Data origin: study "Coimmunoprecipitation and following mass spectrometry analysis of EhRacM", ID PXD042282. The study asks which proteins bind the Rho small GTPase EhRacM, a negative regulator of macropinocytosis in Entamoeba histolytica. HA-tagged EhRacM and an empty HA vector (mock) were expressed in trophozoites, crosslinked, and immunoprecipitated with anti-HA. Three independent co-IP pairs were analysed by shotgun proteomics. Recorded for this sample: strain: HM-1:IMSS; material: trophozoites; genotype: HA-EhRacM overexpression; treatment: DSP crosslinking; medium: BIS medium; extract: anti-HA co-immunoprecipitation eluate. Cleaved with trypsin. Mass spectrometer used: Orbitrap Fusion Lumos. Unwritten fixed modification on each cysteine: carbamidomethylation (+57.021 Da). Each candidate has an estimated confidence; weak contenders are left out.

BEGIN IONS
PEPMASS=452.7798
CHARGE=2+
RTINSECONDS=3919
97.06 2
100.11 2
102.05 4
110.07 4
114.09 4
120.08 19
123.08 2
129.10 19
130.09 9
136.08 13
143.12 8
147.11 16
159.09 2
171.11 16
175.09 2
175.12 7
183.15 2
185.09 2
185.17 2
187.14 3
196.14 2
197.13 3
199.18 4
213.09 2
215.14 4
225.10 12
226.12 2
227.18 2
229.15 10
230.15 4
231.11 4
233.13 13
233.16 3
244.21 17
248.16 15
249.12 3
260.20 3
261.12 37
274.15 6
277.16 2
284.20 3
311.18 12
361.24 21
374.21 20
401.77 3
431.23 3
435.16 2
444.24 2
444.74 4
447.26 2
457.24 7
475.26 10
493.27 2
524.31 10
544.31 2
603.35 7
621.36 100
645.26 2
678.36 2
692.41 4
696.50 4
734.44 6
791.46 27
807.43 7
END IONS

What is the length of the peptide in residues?
It has 8 residues.

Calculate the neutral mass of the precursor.
That works out to 903.545 Da: (m/z − 1.00728) × 2.

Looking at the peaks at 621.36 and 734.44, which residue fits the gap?
For a gap of 113.08, the match is leucine or isoleucine (L/I), with residue mass 113.08.

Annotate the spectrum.
y1 (147.11), y2 (248.16), y3 (361.24), y4 (524.31), y5 (621.36), y5++ (311.18), y6 (734.44), y7 (791.46), b2 (171.11), b3 (284.20), b5 (544.31), y1-H2O (129.10), y1-NH3 (130.09), y2-H2O (230.15), y5-H2O (603.35), a2 (143.12), int LT-CO (187.14), int LT-H2O (197.13), int LT (215.14), int PY-CO (233.13), int PY (261.12), int YL (277.16), int IPY (374.21), int GIPY (431.23), int PYLT (475.26), imm(Y) (136.08)

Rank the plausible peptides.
{"LGIPYLTK": "99%"}

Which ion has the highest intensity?
m/z 621.36 represents y5, namely the last 5 residues (PYLTK), charge 1+.